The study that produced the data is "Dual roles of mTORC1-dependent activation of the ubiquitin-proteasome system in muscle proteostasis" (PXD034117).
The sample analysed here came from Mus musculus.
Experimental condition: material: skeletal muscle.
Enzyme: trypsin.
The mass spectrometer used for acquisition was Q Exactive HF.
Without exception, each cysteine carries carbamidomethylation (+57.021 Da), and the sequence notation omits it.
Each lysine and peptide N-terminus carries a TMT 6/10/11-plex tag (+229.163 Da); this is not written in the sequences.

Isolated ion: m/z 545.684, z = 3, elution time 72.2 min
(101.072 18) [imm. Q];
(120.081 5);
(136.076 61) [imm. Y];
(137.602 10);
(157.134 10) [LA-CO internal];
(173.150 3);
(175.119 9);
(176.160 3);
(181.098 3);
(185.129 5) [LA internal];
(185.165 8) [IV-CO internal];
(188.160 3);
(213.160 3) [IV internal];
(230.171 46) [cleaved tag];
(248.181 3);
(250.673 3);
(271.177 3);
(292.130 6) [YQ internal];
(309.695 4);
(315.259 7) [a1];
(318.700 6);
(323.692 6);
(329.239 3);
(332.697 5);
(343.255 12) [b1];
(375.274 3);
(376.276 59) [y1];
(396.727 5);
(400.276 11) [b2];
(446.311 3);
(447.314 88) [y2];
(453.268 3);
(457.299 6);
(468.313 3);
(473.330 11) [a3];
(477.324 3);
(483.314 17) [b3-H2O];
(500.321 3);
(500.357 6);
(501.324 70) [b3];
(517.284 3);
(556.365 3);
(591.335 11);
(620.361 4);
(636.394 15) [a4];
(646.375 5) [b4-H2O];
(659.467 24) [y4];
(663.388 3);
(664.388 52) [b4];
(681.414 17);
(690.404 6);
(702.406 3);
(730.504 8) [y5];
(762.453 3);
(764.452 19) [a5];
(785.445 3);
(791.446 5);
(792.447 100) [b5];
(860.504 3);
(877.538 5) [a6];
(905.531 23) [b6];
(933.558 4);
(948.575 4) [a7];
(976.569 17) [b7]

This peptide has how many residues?
11 amino acid residues.

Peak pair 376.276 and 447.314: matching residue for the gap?
A residue mass of 71.037, that of alanine (A), matches the observed gap of 71.038.

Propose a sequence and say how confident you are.
IGTYQLAIVAK, probability 99%

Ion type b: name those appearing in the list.
b1, b2, b3, b4, b5, b6 and b7.

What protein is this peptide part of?
Methylthioribose-1-phosphate isomerase (Mri1, Q9CQT1), residues 260 to 270.

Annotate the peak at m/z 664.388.
m/z 664.388 represents b4, namely the first 4 residues (IGTY), charge 1+.